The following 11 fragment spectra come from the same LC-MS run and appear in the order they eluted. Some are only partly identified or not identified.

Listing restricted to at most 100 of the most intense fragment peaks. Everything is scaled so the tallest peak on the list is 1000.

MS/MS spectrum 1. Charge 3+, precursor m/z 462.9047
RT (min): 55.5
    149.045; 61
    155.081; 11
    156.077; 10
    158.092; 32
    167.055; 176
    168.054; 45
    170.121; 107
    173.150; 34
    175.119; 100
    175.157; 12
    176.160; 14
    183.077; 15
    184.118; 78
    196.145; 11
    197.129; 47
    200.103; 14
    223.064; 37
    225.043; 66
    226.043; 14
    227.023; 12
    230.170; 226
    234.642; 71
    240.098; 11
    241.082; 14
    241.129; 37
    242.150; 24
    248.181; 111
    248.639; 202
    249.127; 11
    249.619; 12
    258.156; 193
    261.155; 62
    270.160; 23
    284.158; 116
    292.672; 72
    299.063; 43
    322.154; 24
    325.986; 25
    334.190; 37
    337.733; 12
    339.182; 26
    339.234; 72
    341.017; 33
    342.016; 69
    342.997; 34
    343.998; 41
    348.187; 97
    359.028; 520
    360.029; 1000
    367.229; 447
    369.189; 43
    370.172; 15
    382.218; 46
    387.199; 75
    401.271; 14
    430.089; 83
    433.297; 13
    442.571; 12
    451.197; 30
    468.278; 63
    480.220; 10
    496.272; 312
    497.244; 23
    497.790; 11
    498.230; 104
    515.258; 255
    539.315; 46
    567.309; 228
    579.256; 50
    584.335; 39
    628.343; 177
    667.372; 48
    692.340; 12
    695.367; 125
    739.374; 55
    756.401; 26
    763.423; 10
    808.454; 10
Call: (tmt)-HEAQIQEM(ox)R
Probability correct: 99%
Chemical formula: C54[13C]4H96N17[15N]O19S
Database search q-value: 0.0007
Protein match: Myosin-9 (MYH9, P35579)
Precursor neutral mass: 1385.692 Da
Residues the ladder does not order: none
Annotation: b1 367.229; b2 496.272; y4-CH4SO 515.258; b3 567.309; intact tag 230.170; b2++ 248.639; y2-CH4SO 258.156; y5-CH4SO 628.343; b4 695.367; b3++ 284.158; y1 175.119; b4++ 348.187; b1++ 184.118; y3-CH4SO 387.199; a1 339.234; a2 468.278; y4 579.256; a4 667.372; a3 539.315; y1-NH3 158.092; y3 451.197; b4-H2O++ 339.182; y6-CH4SO 756.401; y2 322.154; y5 692.340; b5 808.454

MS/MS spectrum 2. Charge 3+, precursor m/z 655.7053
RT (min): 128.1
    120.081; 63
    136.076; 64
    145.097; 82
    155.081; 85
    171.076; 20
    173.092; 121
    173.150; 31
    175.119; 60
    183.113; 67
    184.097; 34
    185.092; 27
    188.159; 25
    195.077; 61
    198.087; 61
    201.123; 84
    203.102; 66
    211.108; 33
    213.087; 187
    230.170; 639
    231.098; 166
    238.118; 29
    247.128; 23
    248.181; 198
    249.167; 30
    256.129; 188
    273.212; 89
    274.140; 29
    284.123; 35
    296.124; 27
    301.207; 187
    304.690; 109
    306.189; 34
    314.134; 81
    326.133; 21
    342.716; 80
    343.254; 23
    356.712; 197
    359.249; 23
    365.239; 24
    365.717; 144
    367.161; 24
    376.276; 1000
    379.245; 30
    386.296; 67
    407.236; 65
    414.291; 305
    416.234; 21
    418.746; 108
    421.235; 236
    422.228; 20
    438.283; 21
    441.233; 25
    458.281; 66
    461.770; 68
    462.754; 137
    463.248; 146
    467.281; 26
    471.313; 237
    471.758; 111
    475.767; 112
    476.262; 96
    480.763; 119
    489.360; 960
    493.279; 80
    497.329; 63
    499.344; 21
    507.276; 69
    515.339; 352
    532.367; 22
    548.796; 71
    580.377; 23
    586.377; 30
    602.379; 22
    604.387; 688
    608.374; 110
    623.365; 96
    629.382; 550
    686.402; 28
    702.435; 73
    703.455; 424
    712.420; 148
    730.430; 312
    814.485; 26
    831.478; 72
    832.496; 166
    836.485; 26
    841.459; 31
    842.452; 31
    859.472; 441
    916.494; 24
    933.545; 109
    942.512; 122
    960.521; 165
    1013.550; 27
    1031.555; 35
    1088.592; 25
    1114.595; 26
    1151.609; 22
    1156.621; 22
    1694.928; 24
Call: (tmt)-ALTNTETATEVDIK(tmt) with an M+1 precursor
Probability correct: 99%
Chemical formula: C79[13C]8H148N18[15N]2O30
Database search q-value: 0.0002
Protein match: Sterile alpha motif domain-containing protein 9-like (SAMD9L, Q8IVG5)
Precursor neutral mass: 1964.094 Da (M+1 peak)
Residues the ladder does not order: none
Annotation: y1 376.276; y2 489.360; y3 604.387; intact tag 230.170; b4 629.382; b6 859.472; y4 703.455; b3 515.339; b5 730.430; b2 414.291; internal TAT-H2O 256.129; b1 301.207; internal TE-H2O 213.087; internal TE 231.098; y5 832.496; b7 960.521; b5-H2O 712.420; b7-H2O 942.512; internal TA 173.092; y6 933.545; a1 273.212; internal TA-H2O 155.081; internal TA-CO 145.097; a5 702.435; a6 831.478; a2 386.296; internal TE-CO 203.102; b3-H2O 497.329; b8 1031.555; b6-H2O 841.459; b6-NH3 842.452; y3-H2O 586.377; internal TAT 274.140; b8-H2O 1013.550; y6++ 467.281; b9-H2O 1114.595; y5-H2O 814.485; y1-NH3 359.249

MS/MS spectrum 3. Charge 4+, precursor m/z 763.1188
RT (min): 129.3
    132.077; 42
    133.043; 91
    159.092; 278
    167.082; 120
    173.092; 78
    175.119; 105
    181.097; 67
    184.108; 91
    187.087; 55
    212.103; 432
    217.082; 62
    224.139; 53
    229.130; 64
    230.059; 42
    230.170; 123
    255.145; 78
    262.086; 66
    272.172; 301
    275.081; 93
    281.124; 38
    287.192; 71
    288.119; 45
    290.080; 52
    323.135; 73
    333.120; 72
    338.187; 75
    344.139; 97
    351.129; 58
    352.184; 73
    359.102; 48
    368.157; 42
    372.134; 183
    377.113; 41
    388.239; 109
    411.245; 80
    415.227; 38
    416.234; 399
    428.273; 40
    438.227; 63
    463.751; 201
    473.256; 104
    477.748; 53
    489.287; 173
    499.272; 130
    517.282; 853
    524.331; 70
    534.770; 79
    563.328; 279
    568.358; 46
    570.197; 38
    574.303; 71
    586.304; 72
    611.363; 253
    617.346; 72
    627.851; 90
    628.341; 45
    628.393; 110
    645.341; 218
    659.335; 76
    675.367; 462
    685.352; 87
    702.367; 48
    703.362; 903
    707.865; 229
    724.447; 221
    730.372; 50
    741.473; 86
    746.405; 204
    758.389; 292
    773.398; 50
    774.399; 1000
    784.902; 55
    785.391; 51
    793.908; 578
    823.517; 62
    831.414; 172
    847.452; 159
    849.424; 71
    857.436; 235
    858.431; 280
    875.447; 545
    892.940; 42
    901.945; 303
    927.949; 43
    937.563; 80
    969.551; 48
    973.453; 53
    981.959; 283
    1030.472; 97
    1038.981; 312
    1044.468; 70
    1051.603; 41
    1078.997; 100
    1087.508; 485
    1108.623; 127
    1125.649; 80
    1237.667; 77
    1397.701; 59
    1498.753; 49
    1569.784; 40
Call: (tmt)-GETWATPNC(cam)SEATC(cam)EGNNVISLRPR with an M+1 precursor
Probability correct: 99%
Chemical formula: C123[13C]4H203N38[15N]O44S2
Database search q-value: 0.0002
Protein match: Mucin-5AC (MUC5AC, P98088)
Precursor neutral mass: 3048.446 Da (M+1 peak)
Residues the ladder does not order: G16-V19, S21-L22
Annotation: b5 774.399; b4 703.362; b3 517.282; y14++ 793.908; b6 875.447; y19++ 1087.508; a4 675.367; internal PN 212.103; b2 416.234; y18++ 1038.981; y16++ 901.945; y2 272.172; y13++ 758.389; y17++ 981.959; y15++ 858.431; y10++ 563.328; immonium W 159.092; y5-NH3 611.363; b6-H2O 857.436; y12++ 707.865; y6-NH3 724.447; a5 746.405; internal PNC(cam) 372.134; a3 489.287; a6 847.452; b3-H2O 499.272; y10-NH3 1108.623; intact tag 230.170; y5 628.393; a2 388.239; y1 175.119; y19-NH3++ 1078.997; y18-NH3++ 1030.472; internal NC(cam) 275.081; internal PN-CO 184.108; immonium C(cam) 133.043; y11++ 627.851; b4-H2O 685.352; y6 741.473; y8-NH3 937.563; y3-NH3 411.245; y10 1125.649; y2-NH3 255.145; internal AT 173.092; y11-NH3 1237.667; internal ATC(cam) 333.120; y15-H2O++ 849.424; b1 287.192; y4-NH3 524.331; internal TC(cam) 262.086; internal SE 217.082; y7-NH3 823.517; y12-NH3 1397.701; y14-H2O++ 784.902; y17-NH3++ 973.453; internal C(cam)E 290.080; y14-NH3++ 785.391; y13-NH3 1498.753; internal C(cam)SE-H2O 359.102; internal SEA 288.119; y16-H2O++ 892.940; internal C(cam)SE 377.113; y9-NH3 1051.603; y14-NH3 1569.784; y3 428.273

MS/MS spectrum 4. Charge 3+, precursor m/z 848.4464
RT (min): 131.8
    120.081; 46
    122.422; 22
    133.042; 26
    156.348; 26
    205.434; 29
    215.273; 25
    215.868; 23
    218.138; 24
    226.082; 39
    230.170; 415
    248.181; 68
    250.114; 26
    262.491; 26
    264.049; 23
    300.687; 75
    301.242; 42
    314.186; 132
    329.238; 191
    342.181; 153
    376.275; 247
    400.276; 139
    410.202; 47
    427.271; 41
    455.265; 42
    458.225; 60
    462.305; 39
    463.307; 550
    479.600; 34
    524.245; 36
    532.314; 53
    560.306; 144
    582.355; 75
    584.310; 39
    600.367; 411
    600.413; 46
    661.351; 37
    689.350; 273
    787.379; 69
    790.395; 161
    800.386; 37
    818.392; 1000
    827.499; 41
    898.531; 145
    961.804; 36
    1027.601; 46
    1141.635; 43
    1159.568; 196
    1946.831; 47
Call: (tmt)-VAC(cam)EEPPFIENGAANLHSK(tmt) with an M+2 precursor
Probability correct: 70%
Runners-up: (tmt)-VAC(cam)EEPPFIEN(deam)GAANLHSK(tmt) with an M+1 precursor - 30%
A deamidated peptide is hard to tell from a heavier isotope of the unmodified one.
Protein match: Coagulation factor XIII B chain (F13B, P05160)
Precursor neutral mass: 2542.317 Da (M+2 peak)
Annotation for the leading candidate: b5 818.392; y2 463.307; intact tag 230.170; y3 600.367; b4 689.350; y1 376.275; b8 1159.568; b1 329.238; a5 790.395; internal PPF 342.181; y6 898.531; b3 560.306; b2 400.276; y3++ 300.687; y3-H2O 582.355; a3 532.314; immonium F 120.081; internal PPFI 455.265; a1 301.242; y5 827.499; internal PPFIE 584.310; a4 661.351; b5-H2O 800.386; immonium C(cam) 133.042

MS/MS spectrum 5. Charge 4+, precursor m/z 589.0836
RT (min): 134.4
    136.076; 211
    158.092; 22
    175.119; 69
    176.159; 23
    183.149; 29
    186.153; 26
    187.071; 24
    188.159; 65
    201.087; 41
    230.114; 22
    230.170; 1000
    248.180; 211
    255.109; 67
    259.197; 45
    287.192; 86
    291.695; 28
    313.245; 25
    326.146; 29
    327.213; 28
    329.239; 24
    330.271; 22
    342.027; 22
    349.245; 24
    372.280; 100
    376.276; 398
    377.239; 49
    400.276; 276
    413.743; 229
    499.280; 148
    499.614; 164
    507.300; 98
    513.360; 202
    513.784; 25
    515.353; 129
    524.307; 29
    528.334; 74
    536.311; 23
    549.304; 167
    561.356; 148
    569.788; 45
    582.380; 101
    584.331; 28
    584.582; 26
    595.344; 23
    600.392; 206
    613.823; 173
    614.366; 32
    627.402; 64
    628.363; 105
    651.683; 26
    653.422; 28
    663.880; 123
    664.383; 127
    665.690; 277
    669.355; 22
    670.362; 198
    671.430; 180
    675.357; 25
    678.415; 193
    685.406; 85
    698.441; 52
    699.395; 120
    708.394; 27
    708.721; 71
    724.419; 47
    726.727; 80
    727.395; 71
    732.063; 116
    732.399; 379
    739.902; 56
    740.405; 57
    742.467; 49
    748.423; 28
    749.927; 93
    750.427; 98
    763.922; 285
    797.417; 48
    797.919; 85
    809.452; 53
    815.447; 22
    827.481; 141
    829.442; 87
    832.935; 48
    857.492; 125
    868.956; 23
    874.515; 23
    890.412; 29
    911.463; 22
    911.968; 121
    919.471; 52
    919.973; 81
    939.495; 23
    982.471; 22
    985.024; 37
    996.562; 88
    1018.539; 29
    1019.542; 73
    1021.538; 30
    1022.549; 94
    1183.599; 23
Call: (tmt)-GIISAADRLEAAEMYRK(tmt) with an M+1 precursor
Probability correct: 99%
Chemical formula: C97[13C]8H176N26[15N]2O30S
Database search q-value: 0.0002
Protein match: Uridine 5'-monophosphate synthase (UMPS, P11172)
Precursor neutral mass: 2352.305 Da (M+1 peak)
Residues the ladder does not order: Y15-R16
Annotation: intact tag 230.170; y1 376.276; b13++ 763.922; b2 400.276; y4++ 413.743; immonium Y 136.076; b4 600.392; b3 513.360; y9++ 670.362; y3-NH3 678.415; b5 671.430; y8++ 613.823; y7++ 549.304; y10+++ isotope 499.614; y10+++ 499.280; y2-NH3 515.353; b11++ isotope 664.383; b7 857.492; b11++ 663.880; y14-NH3++ 911.968; b12++ 699.395; b10++ 628.363; b4-H2O 582.380; a2 372.280; b8++ 507.300; b8-NH3 996.562; b14++ 829.442; b1 287.192; y11-NH3++ isotope 797.919; y10-NH3++ isotope 740.405; y10-NH3++ 739.902; y4-NH3 809.452; b6 742.467; y11-NH3++ 797.417; y12-NH3++ 832.935; a1 259.197; internal EA 201.087; prec-H2O++++ 584.331; b5-H2O 653.422; y10++ 748.423; y15+++ 651.683; prec-NH3++++ 584.582; y6++ 513.784; internal AD 187.071; internal SAA 230.114

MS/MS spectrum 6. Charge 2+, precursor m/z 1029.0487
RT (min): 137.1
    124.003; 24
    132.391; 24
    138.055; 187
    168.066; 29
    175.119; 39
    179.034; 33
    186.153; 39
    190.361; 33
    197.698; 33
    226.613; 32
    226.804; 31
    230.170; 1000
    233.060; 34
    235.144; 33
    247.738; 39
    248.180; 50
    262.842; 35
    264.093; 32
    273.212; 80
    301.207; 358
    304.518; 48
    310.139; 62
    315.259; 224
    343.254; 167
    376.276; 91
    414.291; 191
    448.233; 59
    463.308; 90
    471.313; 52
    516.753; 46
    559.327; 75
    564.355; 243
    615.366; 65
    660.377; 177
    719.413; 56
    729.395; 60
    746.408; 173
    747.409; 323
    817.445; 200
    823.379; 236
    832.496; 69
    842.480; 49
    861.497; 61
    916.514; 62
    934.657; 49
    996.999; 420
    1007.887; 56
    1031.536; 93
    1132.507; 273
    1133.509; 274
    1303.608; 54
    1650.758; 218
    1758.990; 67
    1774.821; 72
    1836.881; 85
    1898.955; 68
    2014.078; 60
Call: (tmt)-ALGSGMAVDC(cam)STLTSK(tmt) with an M+1 precursor
Probability correct: 99%
Chemical formula: C80[13C]8H152N20[15N]2O29S2
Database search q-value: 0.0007
Protein match: Tumor-associated calcium signal transducer 2 (TACSTD2, P09758)
Precursor neutral mass: 2056.083 Da (M+1 peak)
Residues the ladder does not order: S4-G5, C10-L13
Annotation: intact tag 230.170; b1 301.207; b6 isotope 747.409; y3 564.355; b7 817.445; b2 414.291; b6 746.408; b9 1031.536; y1 376.276; y2 463.308; a1 273.212; b5 615.366; b8 916.514; b3 471.313

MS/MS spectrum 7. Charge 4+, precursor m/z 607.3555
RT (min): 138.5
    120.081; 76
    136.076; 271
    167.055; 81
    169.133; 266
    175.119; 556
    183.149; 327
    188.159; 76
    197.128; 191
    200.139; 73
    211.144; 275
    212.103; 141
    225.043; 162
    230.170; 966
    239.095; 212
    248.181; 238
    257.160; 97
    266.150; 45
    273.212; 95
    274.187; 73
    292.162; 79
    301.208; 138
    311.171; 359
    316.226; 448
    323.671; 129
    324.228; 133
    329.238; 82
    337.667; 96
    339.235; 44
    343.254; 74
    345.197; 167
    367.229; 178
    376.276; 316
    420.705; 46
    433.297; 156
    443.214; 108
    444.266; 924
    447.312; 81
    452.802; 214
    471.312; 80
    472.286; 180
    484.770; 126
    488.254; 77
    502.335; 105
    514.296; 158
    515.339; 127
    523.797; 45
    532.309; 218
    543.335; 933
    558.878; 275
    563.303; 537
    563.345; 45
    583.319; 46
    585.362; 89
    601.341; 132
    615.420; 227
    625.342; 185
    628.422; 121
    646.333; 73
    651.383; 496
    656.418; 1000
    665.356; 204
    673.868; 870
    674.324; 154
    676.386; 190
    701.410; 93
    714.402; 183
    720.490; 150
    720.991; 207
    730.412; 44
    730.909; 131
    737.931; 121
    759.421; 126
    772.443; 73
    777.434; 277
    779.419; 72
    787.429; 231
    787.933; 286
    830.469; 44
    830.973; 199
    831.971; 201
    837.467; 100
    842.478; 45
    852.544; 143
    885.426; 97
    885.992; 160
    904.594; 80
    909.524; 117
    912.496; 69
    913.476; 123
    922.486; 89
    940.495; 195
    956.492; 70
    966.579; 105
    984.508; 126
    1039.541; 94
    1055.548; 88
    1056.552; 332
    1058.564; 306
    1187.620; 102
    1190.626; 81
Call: (tmt)-VDVIPVNLPGEHGQRLPISR with an M+1 precursor
Probability correct: 99%
Chemical formula: C105[13C]4H182N31[15N]O30
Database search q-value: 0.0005
Protein match: Fibronectin (FN1, P02751)
Precursor neutral mass: 2425.393 Da (M+1 peak)
Residues the ladder does not order: P5-V6, G10-E11, H12-L16, P17-S19
Annotation: b4 656.418; intact tag 230.170; b3 543.335; b2 444.266; y12++ 673.868; y1 175.119; internal PVN 311.171; y14++ isotope 787.933; y14++ 787.429; y9++ 532.309; y12-NH3++ 665.356; y11++ 625.342; y4 472.286; b6 852.544; internal LPI 324.228; y13++ isotope 730.909; a3 515.339; a4 628.422; y8-NH3 909.524; b7 966.579; b1 329.238; b15-NH3++ 912.496; y9-NH3++ 523.797; y13++ 730.412

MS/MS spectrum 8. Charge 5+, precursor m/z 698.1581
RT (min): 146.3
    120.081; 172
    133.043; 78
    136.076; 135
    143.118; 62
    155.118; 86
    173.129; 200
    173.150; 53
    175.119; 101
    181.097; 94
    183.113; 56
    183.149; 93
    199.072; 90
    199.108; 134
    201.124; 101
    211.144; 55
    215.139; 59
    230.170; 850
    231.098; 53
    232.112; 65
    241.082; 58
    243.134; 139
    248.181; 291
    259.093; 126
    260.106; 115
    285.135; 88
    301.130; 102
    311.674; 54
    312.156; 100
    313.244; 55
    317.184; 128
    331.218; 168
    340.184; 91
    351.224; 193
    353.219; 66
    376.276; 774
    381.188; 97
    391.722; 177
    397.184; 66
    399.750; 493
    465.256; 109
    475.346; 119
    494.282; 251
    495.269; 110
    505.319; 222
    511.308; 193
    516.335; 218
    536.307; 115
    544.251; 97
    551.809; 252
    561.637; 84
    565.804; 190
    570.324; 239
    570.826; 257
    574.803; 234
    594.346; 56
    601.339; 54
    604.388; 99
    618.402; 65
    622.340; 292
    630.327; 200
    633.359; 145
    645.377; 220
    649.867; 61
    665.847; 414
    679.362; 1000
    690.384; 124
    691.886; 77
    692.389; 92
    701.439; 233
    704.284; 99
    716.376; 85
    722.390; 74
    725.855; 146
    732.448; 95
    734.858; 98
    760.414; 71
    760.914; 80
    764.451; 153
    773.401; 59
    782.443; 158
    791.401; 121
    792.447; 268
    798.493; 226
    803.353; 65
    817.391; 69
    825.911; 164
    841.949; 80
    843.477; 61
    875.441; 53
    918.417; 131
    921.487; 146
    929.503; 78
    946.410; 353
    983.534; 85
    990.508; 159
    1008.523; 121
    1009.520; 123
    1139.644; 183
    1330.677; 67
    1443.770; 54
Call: (tmt)-TYQGLESLEEVC(cam)VYHSGVPIFHEGM(ox)K(tmt) with an M+3 precursor
Probability correct: 75%
Runners-up: (tmt)-TYQGLESLEEVC(cam)VYHSGVP(ox)IFHEGMK(tmt) with an M+3 precursor - 10%
The peaks do not settle the modification site.
Protein match: Cysteine and histidine-rich domain-containing protein 1 (CHORDC1, Q9UHD1)
Precursor neutral mass: 3485.754 Da (M+3 peak)
Annotation for the leading candidate: b4 679.362; intact tag 230.170; y1 376.276; b3 622.340; b5 792.447; b2 494.282; y4-CH4SO 645.377; y3-CH4SO 516.335; y8-CH4SO 1139.644; immonium F 120.081; b1 331.218; b7-H2O 990.508; a5 764.451; b6 921.487; immonium Y 136.076; b7 isotope 1009.520; b7 1008.523; internal PIFH 495.269; internal HSGV 381.188; y6-CH4SO 929.503; immonium C(cam) 133.043; a3 594.346

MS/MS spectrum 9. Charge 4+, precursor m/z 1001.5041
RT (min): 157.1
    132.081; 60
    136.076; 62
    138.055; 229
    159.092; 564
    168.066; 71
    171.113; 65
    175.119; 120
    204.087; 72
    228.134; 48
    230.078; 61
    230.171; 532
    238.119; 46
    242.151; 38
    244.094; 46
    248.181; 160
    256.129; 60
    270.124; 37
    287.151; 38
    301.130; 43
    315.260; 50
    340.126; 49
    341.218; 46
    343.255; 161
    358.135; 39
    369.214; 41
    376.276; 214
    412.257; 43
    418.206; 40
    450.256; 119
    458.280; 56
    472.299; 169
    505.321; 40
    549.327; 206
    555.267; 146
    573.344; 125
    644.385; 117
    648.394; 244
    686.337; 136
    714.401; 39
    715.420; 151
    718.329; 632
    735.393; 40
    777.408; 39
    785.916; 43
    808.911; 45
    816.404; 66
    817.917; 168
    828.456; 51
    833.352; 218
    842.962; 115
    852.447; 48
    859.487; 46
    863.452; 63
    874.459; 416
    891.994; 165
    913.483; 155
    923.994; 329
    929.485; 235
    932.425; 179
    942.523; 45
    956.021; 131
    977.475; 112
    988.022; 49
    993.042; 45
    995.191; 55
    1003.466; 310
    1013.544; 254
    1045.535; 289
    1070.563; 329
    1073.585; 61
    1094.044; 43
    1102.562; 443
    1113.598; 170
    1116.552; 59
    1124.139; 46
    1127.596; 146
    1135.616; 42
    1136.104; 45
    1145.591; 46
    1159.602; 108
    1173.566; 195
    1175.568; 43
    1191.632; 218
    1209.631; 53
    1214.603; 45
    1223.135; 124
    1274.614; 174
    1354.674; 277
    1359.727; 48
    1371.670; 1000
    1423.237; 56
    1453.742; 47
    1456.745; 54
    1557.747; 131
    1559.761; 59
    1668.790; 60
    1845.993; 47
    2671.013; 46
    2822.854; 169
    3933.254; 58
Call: (tmt)-IETAAM(ox)DGTLRETLVQDNIQWPTGLAVDYHNER with an M+1 precursor
Probability correct: 99%
Chemical formula: C170[13C]4H274N47[15N]O58S
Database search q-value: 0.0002
Protein match: Prolow-density lipoprotein receptor-related protein 1 (LRP1, Q07954)
Precursor neutral mass: 4001.987 Da (M+1 peak)
Residues the ladder does not order: M6-D7, G8-T13, I19-Q20, N31-E32
Annotation: y12 1371.670; y5 718.329; immonium W 159.092; intact tag 230.171; b18++ 1102.562; b14++ 874.459; b15++ 923.994; y8 1003.466; b17++ 1045.535; y6 833.352; y10 1173.566; y7 932.425; y11 1274.614; b2 472.299; b13++ 817.917; b1 343.255; b7-CH4SO 913.483; b5 715.420; y4 555.267; y12++ 686.337; y13 1557.747; b3 573.344; b20++ 1223.135; y1 175.119; b4 644.385; b7 977.475; internal GL 171.113; immonium Y 136.076; internal DN 230.078; internal PTG 256.129; y14-NH3 1668.790; y9 1116.552; a1 315.260; b16++ 988.022; internal VQ 228.134; internal QD 244.094; internal LVQ 341.218; internal PTG-H2O 238.119; b13-H2O++ 808.911; internal YH 301.130; b18-NH3++ 1094.044; internal PTGL 369.214; y3 418.206; internal QDN 358.135; internal IQ 242.151

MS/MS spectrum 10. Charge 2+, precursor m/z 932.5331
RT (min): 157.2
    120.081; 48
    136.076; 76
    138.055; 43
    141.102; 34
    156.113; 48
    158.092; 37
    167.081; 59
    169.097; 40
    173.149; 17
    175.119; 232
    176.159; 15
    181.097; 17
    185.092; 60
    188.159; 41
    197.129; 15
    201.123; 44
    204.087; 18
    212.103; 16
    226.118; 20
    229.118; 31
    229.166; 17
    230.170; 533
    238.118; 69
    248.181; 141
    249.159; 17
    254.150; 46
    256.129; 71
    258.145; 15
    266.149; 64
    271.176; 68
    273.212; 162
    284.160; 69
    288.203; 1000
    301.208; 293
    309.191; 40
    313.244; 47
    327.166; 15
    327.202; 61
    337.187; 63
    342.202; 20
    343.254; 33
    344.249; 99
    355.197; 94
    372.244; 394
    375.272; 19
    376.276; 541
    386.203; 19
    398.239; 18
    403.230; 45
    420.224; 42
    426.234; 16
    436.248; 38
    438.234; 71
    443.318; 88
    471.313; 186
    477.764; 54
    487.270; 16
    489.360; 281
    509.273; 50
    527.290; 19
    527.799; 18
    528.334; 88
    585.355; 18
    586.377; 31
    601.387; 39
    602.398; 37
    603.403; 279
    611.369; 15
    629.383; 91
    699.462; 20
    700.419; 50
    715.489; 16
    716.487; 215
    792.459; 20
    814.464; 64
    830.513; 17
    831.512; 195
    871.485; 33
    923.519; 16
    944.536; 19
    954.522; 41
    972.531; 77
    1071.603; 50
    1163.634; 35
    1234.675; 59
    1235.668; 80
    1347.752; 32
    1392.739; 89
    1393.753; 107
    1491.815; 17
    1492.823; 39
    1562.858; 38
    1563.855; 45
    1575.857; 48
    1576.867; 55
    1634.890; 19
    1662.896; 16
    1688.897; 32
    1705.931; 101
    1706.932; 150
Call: (tmt)-AAVGTANGTVYLLDLR with an M+1 precursor
Probability correct: 99%
Chemical formula: C80[13C]4H140N21[15N]O25
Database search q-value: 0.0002
Protein match: Telomerase protein component 1 (TEP1, Q99973)
Precursor neutral mass: 1863.052 Da (M+1 peak)
Residues the ladder does not order: none
Annotation: y2 288.203; intact tag 230.170; b2 372.244; b1 301.208; y1 175.119; b3 471.313; a1 273.212; y13 isotope 1393.753; a2 344.249; b5 629.383; y13 1392.739; a3 443.318; b4 528.334; b11 isotope 1235.668; b9 972.531; immonium Y 136.076; y2-NH3 271.176; b7 814.464; b11 1234.675; b14 isotope 1576.867; b6 700.419; b10 1071.603; b14 1575.857; y15 isotope 1563.855; y3 403.230; internal TV 201.123; b9-H2O 954.522; a5 601.387; y14 isotope 1492.823; y15 1562.858; y1-NH3 158.092; y10 1163.634; b8 871.485; b12 1347.752; internal LD 229.118; internal LLD 342.202; y6 792.459; a9 944.536; y3-NH3 386.203; y14 1491.815; prec-NH3++ 923.519; b5-H2O 611.369; internal VGT 258.145

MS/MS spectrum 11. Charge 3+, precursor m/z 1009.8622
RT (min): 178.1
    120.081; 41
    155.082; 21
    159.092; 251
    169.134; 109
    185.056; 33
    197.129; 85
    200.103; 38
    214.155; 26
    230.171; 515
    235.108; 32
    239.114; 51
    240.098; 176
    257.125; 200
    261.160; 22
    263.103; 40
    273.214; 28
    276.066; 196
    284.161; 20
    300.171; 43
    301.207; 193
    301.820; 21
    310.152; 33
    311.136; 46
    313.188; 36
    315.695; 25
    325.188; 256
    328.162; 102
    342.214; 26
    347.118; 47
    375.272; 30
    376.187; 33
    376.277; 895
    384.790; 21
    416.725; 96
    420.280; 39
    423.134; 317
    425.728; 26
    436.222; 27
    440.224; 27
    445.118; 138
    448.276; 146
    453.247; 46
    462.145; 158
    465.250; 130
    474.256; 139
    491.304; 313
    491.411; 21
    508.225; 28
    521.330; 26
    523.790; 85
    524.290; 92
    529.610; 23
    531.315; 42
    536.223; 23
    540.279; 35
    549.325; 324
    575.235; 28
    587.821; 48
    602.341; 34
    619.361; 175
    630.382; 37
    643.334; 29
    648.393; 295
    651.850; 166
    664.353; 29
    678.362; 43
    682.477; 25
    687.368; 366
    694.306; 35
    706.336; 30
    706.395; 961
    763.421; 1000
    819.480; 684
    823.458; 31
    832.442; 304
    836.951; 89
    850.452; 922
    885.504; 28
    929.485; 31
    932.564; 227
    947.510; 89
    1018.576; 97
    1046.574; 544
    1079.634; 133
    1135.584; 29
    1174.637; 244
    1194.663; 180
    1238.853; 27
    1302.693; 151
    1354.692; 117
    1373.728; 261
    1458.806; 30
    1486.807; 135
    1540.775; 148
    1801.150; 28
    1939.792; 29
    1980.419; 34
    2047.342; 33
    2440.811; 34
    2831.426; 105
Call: (tmt)-AFTVDSPVQQALWC(cam)DFIISQDK(tmt) with an M+1 precursor
Probability correct: 99%
Chemical formula: C132[13C]8H214N30[15N]2O40S
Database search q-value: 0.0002
Protein match: Anaphase-promoting complex subunit 1 (ANAPC1, Q9H1A4)
Precursor neutral mass: 3026.565 Da (M+1 peak)
Residues the ladder does not order: none
Annotation: b5 763.421; y4 706.395; b6 850.452; y1 376.277; y5 819.480; b8 1046.574; intact tag 230.171; b3 549.325; internal C(cam)DF 423.134; y2 491.304; b6-H2O 832.442; b4 648.393; b11 1373.728; internal PVQ 325.188; immonium W 159.092; b9 1174.637; y6 932.564; internal QQ 257.125; internal C(cam)D 276.066; b1 301.207; y8 1194.663; y3 619.361; internal WC(cam)D 462.145; b10 1302.693; y10 1540.775; b2 448.276; b12 1486.807; y7 1079.634; y9 1354.692; internal PV-CO 169.134; internal QQA 328.162; a8 1018.576; b7 947.510; internal PV 197.129; internal WC(cam) 347.118; internal PVQQ 453.247; internal LW 300.171; b3-H2O 531.315; immonium F 120.081; internal DF 263.103; a2 420.280; internal QA 200.103; b4-H2O 630.382; internal QAL 313.188; y3-NH3 602.341; internal DFI 376.187; internal DF-CO 235.108; a1 273.214; a3 521.330; internal FI 261.160; internal SPV 284.161

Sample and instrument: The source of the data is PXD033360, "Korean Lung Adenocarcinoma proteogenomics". The origin of the sample is Homo sapiens. Conditions of this sample: material: lung tissue; clinical group: never-smoker lung adenocarcinoma without EGFR or ALK alteration; extract: tryptic peptides, high-pH reversed-phase fraction, global proteome; fraction: 6. Proteins were proteolysed with trypsin. Recorded with HCD fragmentation (instrument: Q Exactive).